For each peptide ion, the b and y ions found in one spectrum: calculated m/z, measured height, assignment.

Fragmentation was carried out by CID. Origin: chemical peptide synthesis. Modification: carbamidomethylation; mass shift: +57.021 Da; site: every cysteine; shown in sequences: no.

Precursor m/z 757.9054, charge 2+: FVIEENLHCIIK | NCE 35
(247.14 0.090) b_2
(260.20 0.050) y_2
(360.23 0.030) b_3
(373.28 0.040) y_3
(489.27 0.040) b_4
(491.75 0.010) b_8++
(513.77 0.050) y_8++
(533.31 0.330) y_4
(571.77 0.030) b_9++
(578.29 0.150) y_9++
(618.31 0.030) b_5
(628.31 0.010) b_10++
(634.84 1.000) y_10++
(670.37 0.360) y_5
(684.37 0.050) y_11++
(684.85 0.060) b_11++
(732.36 0.040) b_6
(783.45 0.110) y_6
(845.44 0.080) b_7
(897.50 0.290) y_7
(982.50 0.220) b_8
(1026.54 0.320) y_8
(1142.53 0.070) b_9
(1155.58 0.320) y_9
(1255.61 0.140) b_10
(1268.67 0.240) y_10
(1368.70 0.190) b_11

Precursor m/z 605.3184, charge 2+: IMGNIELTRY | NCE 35
(182.08 0.110) y_1
(245.13 0.060) b_2
(302.15 0.010) b_3
(338.18 0.060) y_2
(397.72 0.020) y_6++
(416.20 0.060) b_4
(439.23 0.090) y_3
(454.75 0.070) y_7++
(483.26 0.030) y_8++
(514.78 1.000) b_9++
(529.28 0.130) b_5
(548.78 0.070) y_9++
(552.31 0.090) y_4
(658.32 0.020) b_6
(681.36 0.250) y_5
(771.41 0.020) b_7
(794.44 0.060) y_6
(872.45 0.020) b_8
(908.48 0.020) y_7
(965.51 0.290) y_8
(1028.56 0.040) b_9
(1096.55 0.020) y_9

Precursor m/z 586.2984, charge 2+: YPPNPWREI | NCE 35
(261.14 0.197) y_2
(358.18 0.014) b_3
(417.25 0.014) y_3
(456.23 0.352) b_7++
(472.22 0.155) b_4
(504.77 0.845) y_8++
(520.75 0.239) b_8++
(569.27 0.169) b_5
(603.32 0.014) y_4
(700.38 0.310) y_5
(755.35 0.028) b_6
(814.42 0.042) y_6
(911.47 1.000) y_7
(1040.49 0.014) b_8

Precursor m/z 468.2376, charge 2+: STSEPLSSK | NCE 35
(147.11 0.020) y_1
(189.09 0.300) b_2
(217.63 0.040) y_4++
(234.14 0.030) y_2
(266.16 0.020) y_5++
(276.12 0.030) b_3
(321.18 0.060) y_3
(330.68 0.010) y_6++
(374.20 0.100) y_7++
(405.16 0.110) b_4
(424.72 0.070) y_8++
(434.26 0.020) y_4
(502.21 0.010) b_5
(531.31 0.400) y_5
(615.30 0.040) b_6
(660.36 0.130) y_6
(702.33 0.020) b_7
(747.39 1.000) y_7
(789.36 0.040) b_8

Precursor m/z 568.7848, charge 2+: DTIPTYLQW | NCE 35
(205.10 0.190) y_1
(217.08 0.080) b_2
(330.17 0.150) b_3
(333.16 0.110) y_2
(427.22 0.040) b_4
(446.24 0.380) y_3
(528.27 0.120) b_5
(609.30 0.110) y_4
(691.33 0.400) b_6
(710.35 0.040) y_5
(804.41 0.180) b_7
(807.40 1.000) y_6
(920.49 0.010) y_7
(932.47 0.390) b_8

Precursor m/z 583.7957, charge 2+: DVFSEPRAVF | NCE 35
(166.09 0.040) y_1
(215.10 0.140) b_2
(265.15 0.020) y_2
(362.17 0.190) b_3
(416.20 0.020) b_7++
(449.20 0.110) b_4
(451.72 0.100) b_8++
(476.75 1.000) y_8++
(492.29 0.110) y_4
(501.26 0.400) b_9++
(589.35 0.680) y_5
(718.39 0.190) y_6
(805.42 0.450) y_7
(831.40 0.020) b_7
(902.44 0.090) b_8
(952.49 0.350) y_8
(1001.51 0.350) b_9

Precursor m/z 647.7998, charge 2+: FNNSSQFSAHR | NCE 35
(262.12 0.195) b_2
(309.16 0.024) y_5++
(312.18 0.305) y_2
(373.19 0.134) y_6++
(376.16 0.061) b_3
(383.21 0.256) y_3
(416.71 0.085) y_7++
(460.22 0.061) y_8++
(463.19 0.122) b_4
(470.25 0.744) y_4
(517.24 0.708) y_9++
(550.23 0.024) b_5
(560.74 0.024) b_10++
(574.27 0.342) y_10++
(617.32 1.000) y_5
(678.28 0.098) b_6
(745.37 0.451) y_6
(825.35 0.122) b_7
(832.41 0.708) y_7
(912.38 0.098) b_8
(919.44 0.378) y_8
(983.42 0.061) b_9
(1033.48 0.415) y_9
(1120.48 0.244) b_10
(1147.52 0.037) y_10

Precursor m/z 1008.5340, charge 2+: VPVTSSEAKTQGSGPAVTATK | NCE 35
(296.20 0.020) b_3
(319.20 0.030) y_3
(397.24 0.030) b_4
(420.25 0.360) y_4
(484.28 0.030) b_5
(519.31 0.100) y_5
(559.30 0.010) y_12++
(571.31 0.030) b_6
(623.34 0.030) y_13++
(636.83 0.030) b_13++
(658.86 0.020) y_14++
(665.34 0.010) b_14++
(687.40 0.190) y_7
(700.35 0.210) b_7
(723.38 0.020) y_15++
(744.43 0.320) y_8
(749.38 0.050) b_16++
(766.90 0.050) y_16++
(771.39 0.260) b_8
(798.92 0.040) b_17++
(810.42 0.100) y_17++
(831.46 0.200) y_9
(849.44 0.050) b_18++
(860.94 0.450) y_18++
(884.96 0.060) b_19++
(888.48 0.680) y_10
(899.48 0.390) b_9
(910.47 0.110) y_19++
(935.48 0.100) b_20++
(959.00 0.500) y_20++
(1000.53 0.110) b_10
(1016.54 0.030) y_11
(1117.58 1.000) y_12
(1128.59 0.400) b_11
(1185.61 0.110) b_12
(1245.68 0.450) y_13
(1272.64 0.210) b_13
(1316.72 0.490) y_14
(1329.66 0.110) b_14
(1445.76 0.130) y_15
(1497.75 0.110) b_16
(1532.79 0.140) y_16
(1596.82 0.330) b_17
(1619.82 0.120) y_17
(1697.87 0.090) b_18
(1720.87 0.100) y_18
(1768.91 0.060) b_19
(1819.94 0.050) y_19

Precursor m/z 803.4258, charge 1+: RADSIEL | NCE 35
(228.15 0.030) b_2
(343.17 0.870) b_3
(430.20 0.120) b_4
(543.29 0.140) b_5
(672.33 1.000) b_6